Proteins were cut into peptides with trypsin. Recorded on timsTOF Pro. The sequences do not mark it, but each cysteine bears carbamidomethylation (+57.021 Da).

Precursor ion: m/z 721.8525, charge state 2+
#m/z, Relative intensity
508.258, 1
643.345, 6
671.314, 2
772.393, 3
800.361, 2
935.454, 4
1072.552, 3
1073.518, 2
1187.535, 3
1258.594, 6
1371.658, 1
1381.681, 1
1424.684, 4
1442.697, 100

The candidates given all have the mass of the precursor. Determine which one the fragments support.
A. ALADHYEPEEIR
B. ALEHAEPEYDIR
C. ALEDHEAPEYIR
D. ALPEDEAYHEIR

Answer: A
Count of matched b and y ions: 9 for A, 2 for B, 2 for C and 2 for D.

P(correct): 99%
Assigned peaks: 1442.697: parent; 1258.594: y10; 643.345: y5; 935.454: y7; 1187.535: y9; 772.393: y6; 800.361: b7; 671.314: b6; 508.258: b5; 1371.658: y11